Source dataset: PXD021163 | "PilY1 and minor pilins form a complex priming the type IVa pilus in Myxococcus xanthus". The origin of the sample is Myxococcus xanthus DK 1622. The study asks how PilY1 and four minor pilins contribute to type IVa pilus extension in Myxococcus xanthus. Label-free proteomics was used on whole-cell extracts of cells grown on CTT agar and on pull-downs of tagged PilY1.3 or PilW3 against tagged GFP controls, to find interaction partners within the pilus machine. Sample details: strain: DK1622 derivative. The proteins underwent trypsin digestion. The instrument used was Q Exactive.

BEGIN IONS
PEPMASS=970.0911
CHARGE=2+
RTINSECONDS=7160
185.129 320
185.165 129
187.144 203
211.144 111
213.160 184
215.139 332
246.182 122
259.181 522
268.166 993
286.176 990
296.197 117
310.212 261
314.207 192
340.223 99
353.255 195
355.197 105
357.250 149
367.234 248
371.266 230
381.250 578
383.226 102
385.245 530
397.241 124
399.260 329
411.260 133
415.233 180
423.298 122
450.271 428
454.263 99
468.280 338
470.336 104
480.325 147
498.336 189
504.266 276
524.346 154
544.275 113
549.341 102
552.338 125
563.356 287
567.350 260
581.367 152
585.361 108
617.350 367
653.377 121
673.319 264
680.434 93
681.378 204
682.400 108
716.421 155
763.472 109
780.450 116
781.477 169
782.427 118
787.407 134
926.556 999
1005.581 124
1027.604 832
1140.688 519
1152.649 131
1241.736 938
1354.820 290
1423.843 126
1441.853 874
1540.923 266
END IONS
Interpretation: IATLVSLTLTPLVIEEVK (0.99)
Mods: none; Monoisotopic mass: 1938.1653 Da; Bond coverage: 13 of 17; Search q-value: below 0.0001; Source protein: L-erythro-3,5-diaminohexanoate dehydrogenase N-terminal domain-containing protein (MXAN_4391, Q1D459); Location: 112-129
Annotated peaks:
185.129	b2
185.165	internal-LV-CO
187.144	internal-TL-CO
211.144	internal-PL
213.160	internal-LV
215.139	internal-TL
246.182	y2
268.166	b3-H2O
286.176	b3
296.197	internal-TLV-H2O
310.212	internal-PLV
314.207	internal-TLV
371.266	a4
381.250	b4-H2O
385.245	internal-ATLV
399.260	b4
411.260	internal-TPLV
423.298	internal-PLVI
504.266	y4
552.338	internal-PLVIE
567.350	b6-H2O
585.361	b6
617.350	y5
680.434	b7-H2O
681.378	internal-PLVIEE
716.421	y6
781.477	b8-H2O
926.556	y8
1027.604	y9
1140.688	y10
1241.736	y11
1354.820	y12
1423.843	y13-H2O
1441.853	y13
1540.923	y14